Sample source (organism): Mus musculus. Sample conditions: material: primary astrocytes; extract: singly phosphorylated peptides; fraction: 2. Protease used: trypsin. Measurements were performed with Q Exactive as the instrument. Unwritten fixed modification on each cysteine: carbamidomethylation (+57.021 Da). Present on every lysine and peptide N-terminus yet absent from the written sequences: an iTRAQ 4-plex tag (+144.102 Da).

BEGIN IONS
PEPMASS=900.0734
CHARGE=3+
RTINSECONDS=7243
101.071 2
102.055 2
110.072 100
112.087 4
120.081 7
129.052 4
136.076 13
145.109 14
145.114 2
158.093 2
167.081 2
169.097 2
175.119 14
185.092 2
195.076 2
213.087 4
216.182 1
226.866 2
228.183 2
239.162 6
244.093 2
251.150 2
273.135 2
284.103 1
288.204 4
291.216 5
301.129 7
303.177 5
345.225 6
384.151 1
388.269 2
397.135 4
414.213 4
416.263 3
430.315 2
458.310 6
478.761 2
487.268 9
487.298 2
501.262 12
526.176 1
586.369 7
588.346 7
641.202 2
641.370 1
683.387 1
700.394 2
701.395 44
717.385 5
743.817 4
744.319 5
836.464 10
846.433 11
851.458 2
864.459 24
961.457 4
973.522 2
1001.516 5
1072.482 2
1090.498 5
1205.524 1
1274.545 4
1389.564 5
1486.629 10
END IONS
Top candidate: VTLQDYHLPDS(ph)DEDEETAIQR
Probability: 99%
Competing matches: none
Mods: phosphorylation on S11
Formula: C108[13C]3H173N29[15N]O46P
Intensity explained: 85%
Protein: Abscission/NoCut checkpoint regulator (Zfyve19, Q9DAZ9)
Position in protein: 270-290
Species: Mus musculus
Precursor neutral mass: 2697.198 Da
Order not shown by the fragments: V1-T2, L8-S11
Annotation:
m/z 110.072: immonium H
m/z 701.395: b5
m/z 864.459: b6
m/z 175.119: y1
m/z 145.109: cleaved tag
m/z 136.076: immonium Y
m/z 501.262: b7^2
m/z 846.433: y7
m/z 1486.629: y13-98
m/z 836.464: a6
m/z 301.129: internal-YH
m/z 586.369: b4
m/z 588.346: y5
m/z 458.310: b3
m/z 345.225: b2
m/z 717.385: y6
m/z 303.177: y2
m/z 1389.564: y12-98
m/z 1090.498: y9
m/z 744.319: y13-98^2+i
m/z 1001.516: b7
m/z 961.457: y8
m/z 1274.545: y11-98
m/z 213.087: internal-PD
m/z 743.817: y13-98^2
m/z 414.213: internal-YHL
m/z 112.087: immonium R-17
m/z 416.263: y3
m/z 487.298: y4
m/z 1072.482: y9-18
m/z 101.071: immonium Q
m/z 273.135: internal-YH-28
m/z 251.150: internal-HL
m/z 185.092: internal-PD-28
m/z 430.315: a3
m/z 158.093: y1-17
m/z 244.093: internal-QD
m/z 102.055: immonium E
m/z 973.522: a7
m/z 1205.524: y10
m/z 216.182: a1
m/z 683.387: b5-18